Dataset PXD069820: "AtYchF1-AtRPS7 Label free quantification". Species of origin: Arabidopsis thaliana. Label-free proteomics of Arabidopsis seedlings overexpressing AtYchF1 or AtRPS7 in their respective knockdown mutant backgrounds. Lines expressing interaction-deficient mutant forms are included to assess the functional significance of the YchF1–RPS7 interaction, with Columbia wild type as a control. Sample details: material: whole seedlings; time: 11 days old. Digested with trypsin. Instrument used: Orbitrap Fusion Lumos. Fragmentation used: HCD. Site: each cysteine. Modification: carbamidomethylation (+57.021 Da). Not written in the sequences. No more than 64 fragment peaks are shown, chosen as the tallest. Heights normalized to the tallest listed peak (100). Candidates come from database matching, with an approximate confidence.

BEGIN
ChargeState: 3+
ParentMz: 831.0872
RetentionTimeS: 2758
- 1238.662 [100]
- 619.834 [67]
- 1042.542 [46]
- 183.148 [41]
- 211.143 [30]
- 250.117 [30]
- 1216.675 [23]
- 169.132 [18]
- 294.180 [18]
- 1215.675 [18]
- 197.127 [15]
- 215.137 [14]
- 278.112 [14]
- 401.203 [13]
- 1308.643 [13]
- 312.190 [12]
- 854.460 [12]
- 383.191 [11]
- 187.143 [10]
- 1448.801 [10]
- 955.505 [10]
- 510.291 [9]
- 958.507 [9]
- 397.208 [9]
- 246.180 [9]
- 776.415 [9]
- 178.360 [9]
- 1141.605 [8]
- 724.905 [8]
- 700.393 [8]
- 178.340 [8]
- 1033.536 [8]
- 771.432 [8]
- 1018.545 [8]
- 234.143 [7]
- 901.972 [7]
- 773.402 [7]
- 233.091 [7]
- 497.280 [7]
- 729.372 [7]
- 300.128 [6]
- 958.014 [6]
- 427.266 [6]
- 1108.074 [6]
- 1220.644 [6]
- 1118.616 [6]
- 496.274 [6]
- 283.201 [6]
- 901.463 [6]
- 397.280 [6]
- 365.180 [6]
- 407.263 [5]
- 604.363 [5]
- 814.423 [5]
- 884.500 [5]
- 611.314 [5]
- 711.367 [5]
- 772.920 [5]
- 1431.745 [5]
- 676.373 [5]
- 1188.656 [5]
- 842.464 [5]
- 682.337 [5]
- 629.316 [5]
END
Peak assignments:
215.137  y4-NH3 2+
246.180  y2
250.117  a2
278.112  b2
604.363  y6
772.920  y15 2+
776.415  y8
901.463  y17 2+
901.972  y17 2+ isotope
958.014  y18 2+
958.507  y18 2+ isotope
1018.545  y10
1188.656  y12
1431.745  y14
Possible identities: {"NYNNALEQLDQAVNKGDASTVVK": 0.90}
Molecular formula: C105H171N31O39; Mass error: +1.9 ppm; Intensity explained: 16%; Bonds covered: 10 of 22; Measured neutral mass: 2490.240 Da; Order not fixed by the main ion series: N1-Y2, N3-A5, E7-Q8, D10-Q11, A12-V13, N14-K15, G16-D17, A18-V21, V22-K23